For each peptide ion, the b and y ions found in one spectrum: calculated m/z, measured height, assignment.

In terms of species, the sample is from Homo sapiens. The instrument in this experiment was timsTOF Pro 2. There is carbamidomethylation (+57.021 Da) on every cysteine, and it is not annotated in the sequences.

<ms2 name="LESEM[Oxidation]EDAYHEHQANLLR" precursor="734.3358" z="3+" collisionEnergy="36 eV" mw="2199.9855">
<mz>330.166 459.209 559.297 676.347 714.426 733.860 735.287 798.382 850.313 851.485 871.899 936.421 979.937 1044.458 1117.586</mz>
<intensity>0.65 1.00 0.81 0.78 0.40 0.66 0.08 0.72 0.45 0.19 0.81 0.51 0.81 0.56 0.08</intensity>
<annotation>"b3" "b4" "y9++" "y11++" "y6" "y12++" "b6" "y13++" "b7" "y7" "y14++" "y15++" "y16++" "y17++" "y9"</annotation>
</ms2>

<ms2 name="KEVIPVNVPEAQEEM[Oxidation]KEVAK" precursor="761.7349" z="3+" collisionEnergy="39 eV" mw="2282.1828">
<mz>258.145 357.213 390.734 440.269 470.297 553.316 554.271 567.350 666.419 702.837 721.391 752.372 780.461 809.393 850.434 858.927 879.530 907.454 963.996 979.477 983.993 1013.530 1033.527 1069.046 1078.051 1105.625 1107.535 1176.662 1178.572 1404.667</mz>
<intensity>0.69 0.23 0.81 0.82 0.40 0.47 0.46 0.24 0.26 0.71 0.59 0.86 0.42 0.48 0.44 0.69 0.30 1.00 0.44 0.65 0.51 0.50 0.32 0.39 0.48 0.24 0.42 0.24 0.24 0.42</intensity>
<annotation>"b2" "b3" "b7++" "b8++" "b4" "b10++" "y9++" "b5" "b6" "y12++" "y6" "y13++" "b7" "y14++" "y7" "y15++" "b8" "y16++" "y17++" "y8" "b17++" "y18++" "b18++" "b19++" "y19++" "b10" "y9" "b11" "y10" "y12"</annotation>
</ms2>

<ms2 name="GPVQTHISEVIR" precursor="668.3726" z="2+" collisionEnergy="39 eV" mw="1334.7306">
<mz>382.208 483.256 516.314 603.346 620.315 716.430 733.399 853.489 949.474 954.537 1048.542 1082.595 1181.664</mz>
<intensity>0.46 0.50 0.53 0.60 0.56 0.52 0.64 0.90 0.36 0.95 0.34 1.00 0.52</intensity>
<annotation>"b4" "b5" "y4" "y5" "b6" "y6" "b7" "y7" "b9" "y8" "b10" "y9" "y10"</annotation>
</ms2>

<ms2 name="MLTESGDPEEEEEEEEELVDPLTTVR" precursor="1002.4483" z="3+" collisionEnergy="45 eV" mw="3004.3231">
<mz>375.235 476.283 686.420 734.303 801.446 900.515 1013.599 1089.440 1271.684 1347.526</mz>
<intensity>0.37 1.00 0.52 0.54 0.75 0.46 0.84 0.60 0.30 0.68</intensity>
<annotation>"y3" "y4" "y6" "b7" "y7" "y8" "y9" "b10" "y11" "b12"</annotation>
</ms2>